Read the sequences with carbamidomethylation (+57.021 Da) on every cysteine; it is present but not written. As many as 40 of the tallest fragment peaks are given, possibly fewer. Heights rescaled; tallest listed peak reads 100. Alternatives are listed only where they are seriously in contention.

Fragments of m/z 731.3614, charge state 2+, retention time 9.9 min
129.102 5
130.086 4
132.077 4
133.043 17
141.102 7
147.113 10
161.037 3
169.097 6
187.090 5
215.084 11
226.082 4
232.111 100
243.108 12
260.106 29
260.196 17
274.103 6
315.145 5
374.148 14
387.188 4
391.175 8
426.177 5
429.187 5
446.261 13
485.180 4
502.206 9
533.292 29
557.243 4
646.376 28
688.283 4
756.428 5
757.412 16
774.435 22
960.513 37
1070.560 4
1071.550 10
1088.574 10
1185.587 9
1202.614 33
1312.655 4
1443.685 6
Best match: CVNQWQLSGELK
Conf.: near certain, 99%
Other candidates: none
Mass error: +0.0 ppm | Bonds covered: 9 of 11 | Precursor neutral mass: 1460.708 Da
Interpreted peaks:
129.102,y1-H2O
130.086,y1-NH3
133.043,a1
147.113,y1
232.111,a2
243.108,internal NQ
260.106,b2
260.196,y2
274.103,internal SGE
315.145,internal QW
374.148,b3
387.188,internal LSGE
429.187,internal NQW
446.261,y4
485.180,b4-NH3
502.206,b4
533.292,y5
557.243,internal NQWQ
646.376,y6
688.283,b5
756.428,y7-H2O
757.412,y7-NH3
774.435,y7
960.513,y8
1070.560,y9-H2O
1071.550,y9-NH3
1088.574,y9
1185.587,y10-NH3
1202.614,y10

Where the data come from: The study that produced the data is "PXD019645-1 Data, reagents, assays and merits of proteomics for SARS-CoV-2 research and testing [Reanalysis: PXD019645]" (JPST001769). The digesting enzyme was trypsin. The mass spectrometer was Orbitrap Fusion Lumos.